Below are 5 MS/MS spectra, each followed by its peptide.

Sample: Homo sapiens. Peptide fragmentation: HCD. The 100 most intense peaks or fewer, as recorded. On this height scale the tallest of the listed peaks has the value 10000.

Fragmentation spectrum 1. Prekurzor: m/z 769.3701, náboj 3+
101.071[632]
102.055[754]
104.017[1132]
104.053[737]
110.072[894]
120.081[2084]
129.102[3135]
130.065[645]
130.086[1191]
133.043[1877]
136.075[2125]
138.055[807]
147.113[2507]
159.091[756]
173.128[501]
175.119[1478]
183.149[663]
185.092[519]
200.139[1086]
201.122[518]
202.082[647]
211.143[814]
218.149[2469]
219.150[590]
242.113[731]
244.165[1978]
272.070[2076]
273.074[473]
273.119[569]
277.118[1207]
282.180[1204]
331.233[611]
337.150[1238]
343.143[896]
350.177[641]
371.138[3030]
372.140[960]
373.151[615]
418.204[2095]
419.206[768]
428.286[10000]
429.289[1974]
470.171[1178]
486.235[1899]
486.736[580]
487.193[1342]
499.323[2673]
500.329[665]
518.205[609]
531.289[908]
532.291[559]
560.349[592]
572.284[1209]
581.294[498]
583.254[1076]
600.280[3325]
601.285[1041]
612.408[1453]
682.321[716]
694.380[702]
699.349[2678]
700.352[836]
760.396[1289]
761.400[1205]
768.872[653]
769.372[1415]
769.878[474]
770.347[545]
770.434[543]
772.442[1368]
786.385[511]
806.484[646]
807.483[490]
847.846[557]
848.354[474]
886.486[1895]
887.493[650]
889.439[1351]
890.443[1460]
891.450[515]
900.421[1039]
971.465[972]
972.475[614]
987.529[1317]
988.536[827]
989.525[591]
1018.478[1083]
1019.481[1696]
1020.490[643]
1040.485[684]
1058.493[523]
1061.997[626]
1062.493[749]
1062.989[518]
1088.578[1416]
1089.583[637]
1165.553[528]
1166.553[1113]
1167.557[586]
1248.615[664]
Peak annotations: 147.11 y1, 218.15 y2, 331.23 y3, 428.29 y4, 499.32 y5, 612.41 y6, 772.44 y7, 886.49 y8, 987.53 y9, 1088.58 y10, 1248.62 y11, 242.11 b3, 373.15 b4, 487.19 b5, 600.28 b6, 699.35 b7, 786.39 b8, 900.42 b9, 971.47 b10, 1058.49 b11, 129.10 y1-H2O, 130.09 y1-NH3, 200.14 y2-H2O, 201.12 y2-NH3, 470.17 b5-NH3, 583.25 b6-NH3, 682.32 b7-NH3, 1040.49 b11-H2O, 572.28 a6, 769.37 precursor^3, 183.15 internal PL-CO, 202.08 internal SN, 211.14 internal PL, 273.12 internal SNA, 282.18 internal LAP, 104.05 immonium M, 133.04 immonium C(cam), 219.15 y2 isotope, 429.29 y4 isotope, 500.33 y5 isotope, 601.29 b6 isotope, 700.35 b7 isotope, 887.49 y8 isotope, 972.48 b10 isotope, 988.54 y9 isotope, 1089.58 y10 isotope
ID: PGSMNIVSNASC(cam)TTNC(cam)LAPLAK (0.99)
Formula: C94H160N28O33S3 | Theoretical neutral mass: 2305.0865 Da | Intensity explained: 55% | From protein: Glyceraldehyde-3-phosphate dehydrogenase, testis-specific (GAPDHS, O14556) | Observed mass: 2305.088 Da

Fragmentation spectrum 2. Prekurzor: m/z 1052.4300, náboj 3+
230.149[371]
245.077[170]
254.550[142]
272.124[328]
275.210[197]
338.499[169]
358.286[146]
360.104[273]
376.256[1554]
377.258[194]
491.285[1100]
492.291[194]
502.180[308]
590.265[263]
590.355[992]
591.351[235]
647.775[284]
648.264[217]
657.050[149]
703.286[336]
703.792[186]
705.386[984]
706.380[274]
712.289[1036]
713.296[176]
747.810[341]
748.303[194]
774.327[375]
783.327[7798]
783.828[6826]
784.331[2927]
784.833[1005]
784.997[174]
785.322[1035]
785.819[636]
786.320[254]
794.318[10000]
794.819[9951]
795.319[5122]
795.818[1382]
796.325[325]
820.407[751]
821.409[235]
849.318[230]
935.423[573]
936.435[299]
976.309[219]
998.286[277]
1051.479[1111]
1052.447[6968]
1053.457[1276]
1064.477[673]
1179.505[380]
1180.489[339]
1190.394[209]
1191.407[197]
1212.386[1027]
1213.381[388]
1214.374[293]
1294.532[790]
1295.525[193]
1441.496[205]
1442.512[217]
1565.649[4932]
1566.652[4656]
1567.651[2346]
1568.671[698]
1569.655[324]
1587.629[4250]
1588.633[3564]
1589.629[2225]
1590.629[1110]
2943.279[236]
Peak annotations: 275.21 y2, 376.26 y3, 491.29 y4, 590.36 y5, 705.39 y6, 820.41 y7, 935.42 y8, 1064.48 y9, 1179.51 y10, 1294.53 y11, 647.78 y11^2, 712.29 y12^2, 747.81 y13^2, 1565.65 y14, 783.33 y14^2, 703.29 y12-H2O^2, 774.33 y14-H2O^2, 230.15 internal TK, 245.08 internal DE, 272.12 internal AAE, 360.10 internal DED, 377.26 y3 isotope, 492.29 y4 isotope, 703.79 y12-H2O^2 isotope, 783.83 y14^2 isotope, 784.33 y14^2 2nd isotope, 784.83 y14^2 3rd isotope, 821.41 y7 isotope, 1295.53 y11 isotope, 1566.65 y14 isotope, 1567.65 y14 2nd isotope
ID: DGDEDEEAESATGKRAAEDDEDDDVDTKK (0.90)
Formula: C122H191N35O63 | Theoretical neutral mass: 3154.2818 Da | Intensity explained: 43% | From protein: Prothymosin alpha (PTMA, P06454) | Observed mass: 3154.268 Da

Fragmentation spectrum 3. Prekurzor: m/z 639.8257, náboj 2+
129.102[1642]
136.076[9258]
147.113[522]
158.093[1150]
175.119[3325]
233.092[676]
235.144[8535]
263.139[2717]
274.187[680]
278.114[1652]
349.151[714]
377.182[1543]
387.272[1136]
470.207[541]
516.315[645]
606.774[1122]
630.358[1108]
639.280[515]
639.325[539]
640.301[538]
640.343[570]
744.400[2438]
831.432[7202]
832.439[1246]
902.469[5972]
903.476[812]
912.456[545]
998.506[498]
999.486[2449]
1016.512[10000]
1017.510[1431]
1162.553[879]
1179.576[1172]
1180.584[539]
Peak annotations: 175.12 y1, 274.19 y2, 387.27 y3, 516.32 y4, 630.36 y5, 744.40 y6, 831.43 y7, 902.47 y8, 1016.51 y9, 1179.58 y10, 263.14 b2, 377.18 b3, 158.09 y1-NH3, 998.51 y9-H2O, 999.49 y9-NH3, 1162.55 y10-NH3, 235.14 a2, 278.11 internal YN, 349.15 internal YNA, 136.08 immonium Y, 832.44 y7 isotope, 903.48 y8 isotope, 1017.51 y9 isotope, 1180.58 y10 isotope
ID: VYNASNNELVR (0.99)
Formula: C54H87N17O19 | Theoretical neutral mass: 1277.6364 Da | Intensity explained: 90% | From protein: Small ribosomal subunit protein eS8 (RPS8, P62241) | Observed mass: 1277.637 Da

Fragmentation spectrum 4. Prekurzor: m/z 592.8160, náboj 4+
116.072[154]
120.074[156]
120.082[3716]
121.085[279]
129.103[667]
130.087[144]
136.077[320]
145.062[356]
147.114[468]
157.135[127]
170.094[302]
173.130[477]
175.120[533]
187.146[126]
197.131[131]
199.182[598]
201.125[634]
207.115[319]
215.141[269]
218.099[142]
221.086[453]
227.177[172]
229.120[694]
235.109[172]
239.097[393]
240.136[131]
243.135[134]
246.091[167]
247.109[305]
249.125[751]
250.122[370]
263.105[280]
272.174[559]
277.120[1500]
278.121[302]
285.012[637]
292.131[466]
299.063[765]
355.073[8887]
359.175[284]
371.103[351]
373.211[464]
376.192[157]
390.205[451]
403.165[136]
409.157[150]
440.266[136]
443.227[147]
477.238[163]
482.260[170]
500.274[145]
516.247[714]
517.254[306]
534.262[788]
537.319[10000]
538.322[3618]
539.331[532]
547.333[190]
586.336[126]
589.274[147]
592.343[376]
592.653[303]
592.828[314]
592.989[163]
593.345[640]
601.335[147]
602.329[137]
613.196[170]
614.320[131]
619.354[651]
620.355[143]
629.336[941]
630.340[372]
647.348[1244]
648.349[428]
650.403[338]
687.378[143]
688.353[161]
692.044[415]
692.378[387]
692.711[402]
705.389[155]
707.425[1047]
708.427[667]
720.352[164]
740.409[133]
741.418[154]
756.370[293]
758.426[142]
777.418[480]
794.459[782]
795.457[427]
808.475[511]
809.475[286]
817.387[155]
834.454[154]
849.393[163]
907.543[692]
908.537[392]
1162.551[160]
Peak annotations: 175.12 y1, 272.17 y2, 440.27 y4, 537.32 y5, 650.40 y6, 707.43 y7, 794.46 y8, 907.54 y9, 390.21 internal FEL, 477.24 internal FELS, 120.08 immonium F, 121.09 immonium F isotope, 538.32 y5 isotope, 539.33 y5 2nd isotope, 708.43 y7 isotope, 795.46 y8 isotope
ID: (ac)-MTKDNNLLGRFELSGIPPAPR (0.90)
Formula: C104H170N30O31S | Theoretical neutral mass: 2367.2369 Da | Intensity explained: 39% | Observed mass: 2367.235 Da

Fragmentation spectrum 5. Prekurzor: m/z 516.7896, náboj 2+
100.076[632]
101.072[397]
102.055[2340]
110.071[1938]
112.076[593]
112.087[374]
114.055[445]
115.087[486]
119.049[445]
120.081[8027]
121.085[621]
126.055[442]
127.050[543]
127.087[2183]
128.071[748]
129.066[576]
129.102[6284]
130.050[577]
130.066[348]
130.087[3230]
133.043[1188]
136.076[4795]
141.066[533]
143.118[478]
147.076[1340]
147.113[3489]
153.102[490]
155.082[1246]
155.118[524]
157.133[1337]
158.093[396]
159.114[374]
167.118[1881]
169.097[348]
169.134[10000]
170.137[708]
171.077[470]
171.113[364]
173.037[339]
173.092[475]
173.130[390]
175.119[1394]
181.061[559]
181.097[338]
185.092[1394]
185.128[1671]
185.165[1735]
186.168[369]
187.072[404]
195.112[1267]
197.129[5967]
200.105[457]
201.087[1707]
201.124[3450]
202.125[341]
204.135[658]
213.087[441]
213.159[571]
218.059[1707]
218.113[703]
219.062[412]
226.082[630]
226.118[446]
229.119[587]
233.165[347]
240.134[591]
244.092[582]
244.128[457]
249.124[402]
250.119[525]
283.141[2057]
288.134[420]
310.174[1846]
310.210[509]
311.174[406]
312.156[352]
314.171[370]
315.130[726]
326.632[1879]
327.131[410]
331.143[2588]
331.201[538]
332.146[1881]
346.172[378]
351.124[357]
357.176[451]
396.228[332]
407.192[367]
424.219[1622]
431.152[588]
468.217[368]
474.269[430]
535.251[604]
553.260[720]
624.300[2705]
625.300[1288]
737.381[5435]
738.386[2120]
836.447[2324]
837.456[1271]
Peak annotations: 147.11 y1, 310.17 y2, 424.22 y3, 553.26 y4, 624.30 y5, 737.38 y6, 836.45 y7, 197.13 b2, 129.10 y1-H2O, 130.09 y1-NH3, 407.19 y3-NH3, 535.25 y4-H2O, 169.13 a2, 310.21 internal PVL, 314.17 internal LAE, 315.13 internal AEN, 102.06 immonium E, 136.08 immonium Y, 170.14 a2 isotope, 311.17 y2 isotope, 625.30 y5 isotope, 738.39 y6 isotope, 837.46 y7 isotope
ID: VPVLAENYK (0.99)
Formula: C48H77N11O14 | Theoretical neutral mass: 1031.5651 Da | Intensity explained: 46% | From protein: Lactotransferrin (LTF, P02788) | Observed mass: 1031.565 Da